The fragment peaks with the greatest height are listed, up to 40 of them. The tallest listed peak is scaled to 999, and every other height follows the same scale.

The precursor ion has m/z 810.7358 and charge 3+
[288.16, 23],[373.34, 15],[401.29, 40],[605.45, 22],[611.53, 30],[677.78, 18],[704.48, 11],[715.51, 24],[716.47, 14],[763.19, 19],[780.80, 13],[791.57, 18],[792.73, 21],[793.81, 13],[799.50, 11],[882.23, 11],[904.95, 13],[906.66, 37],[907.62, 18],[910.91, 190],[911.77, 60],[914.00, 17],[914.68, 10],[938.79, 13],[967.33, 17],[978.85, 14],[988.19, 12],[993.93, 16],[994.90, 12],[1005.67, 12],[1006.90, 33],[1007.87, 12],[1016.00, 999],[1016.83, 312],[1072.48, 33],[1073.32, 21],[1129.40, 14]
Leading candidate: TGEIPIPYKPDVDVDSVEWDR [near certain]
Modified residues: none; Theoretical neutral mass: 2429.1751 Da; Precursor error: +4.3 ppm; Share of listed intensity explained: 21%; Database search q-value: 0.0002; Measured neutral mass: 2429.186 Da
Marked peaks: 605.45 is y4, 906.66 is y7, 910.91 is y15(2+), 1072.48 is y18(2+), 715.51 is y18(3+), 288.16 is b3, 401.29 is b4, 611.53 is b6, 1006.90 is y17-H2O(2+), 907.62 is y7+i

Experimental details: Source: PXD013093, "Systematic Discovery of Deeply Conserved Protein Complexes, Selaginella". The biological material was derived from Selaginella moellendorffii. The enzyme used for digestion was trypsin. MS instrument: Orbitrap Fusion Lumos. MS2 resolution: low (0.5 m/z tolerance).